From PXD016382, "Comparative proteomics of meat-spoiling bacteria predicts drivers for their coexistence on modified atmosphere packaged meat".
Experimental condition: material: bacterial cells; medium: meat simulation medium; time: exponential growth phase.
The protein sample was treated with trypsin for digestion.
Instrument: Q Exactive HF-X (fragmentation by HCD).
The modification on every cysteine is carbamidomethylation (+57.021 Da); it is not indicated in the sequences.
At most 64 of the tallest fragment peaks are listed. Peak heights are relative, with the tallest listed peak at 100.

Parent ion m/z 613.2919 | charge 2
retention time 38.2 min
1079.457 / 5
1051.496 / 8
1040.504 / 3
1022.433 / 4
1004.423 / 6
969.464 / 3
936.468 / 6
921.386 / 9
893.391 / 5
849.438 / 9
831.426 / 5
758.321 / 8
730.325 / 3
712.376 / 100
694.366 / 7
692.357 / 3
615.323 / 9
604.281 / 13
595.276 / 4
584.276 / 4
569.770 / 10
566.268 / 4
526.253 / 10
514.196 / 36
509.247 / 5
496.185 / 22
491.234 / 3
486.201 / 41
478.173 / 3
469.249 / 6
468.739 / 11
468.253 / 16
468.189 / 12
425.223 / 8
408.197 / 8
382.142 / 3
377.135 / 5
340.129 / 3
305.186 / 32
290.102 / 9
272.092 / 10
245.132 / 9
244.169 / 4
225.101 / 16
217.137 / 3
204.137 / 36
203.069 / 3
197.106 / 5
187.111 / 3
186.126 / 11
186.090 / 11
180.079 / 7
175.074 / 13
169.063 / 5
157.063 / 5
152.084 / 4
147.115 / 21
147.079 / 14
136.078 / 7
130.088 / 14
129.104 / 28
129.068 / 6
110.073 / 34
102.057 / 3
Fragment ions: {"147.115": "y1", "204.137": "y2", "305.186": "y3", "468.253": "y4", "615.323": "y5", "712.376": "y6", "849.438": "y7", "425.223": "y7(2+)", "936.468": "y8", "468.739": "y8(2+)", "1051.496": "y9", "526.253": "y9(2+)", "569.770": "y10(2+)", "175.074": "b2", "290.102": "b3", "377.135": "b4", "514.196": "b5", "758.321": "b7", "921.386": "b8", "1022.433": "b9", "1079.457": "b10", "129.104": "y1-H2O", "130.088": "y1-NH3", "186.126": "y2-H2O", "187.111": "y2-NH3", "694.366": "y6-H2O", "831.426": "y7-H2O", "157.063": "b2-H2O", "272.092": "b3-H2O", "496.185": "b5-H2O", "1004.423": "b9-H2O", "147.079": "a2", "486.201": "a5", "730.325": "a7", "893.391": "a8", "604.281": "p-H2O(2+)", "197.106": "int SH-CO", "203.069": "int SD", "217.137": "int PF-CO", "225.101": "int SH", "245.132": "int PF", "340.129": "int DSH", "408.197": "int PFY", "509.247": "int PFYT", "566.268": "int PFYTG", "110.073": "imm H", "136.078": "imm Y"}
Top candidate: SSDSHPFYTGK (0.90)
PTMs: none; Monoisotopic mass: 1224.5411 Da; Precursor mass error: +22.9 ppm; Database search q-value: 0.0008; Organism: Brochothrix thermosphacta; Neutral mass: 1224.569 Da; Peptide ends: one end was not made by the enzyme; Residues the ladder does not order: none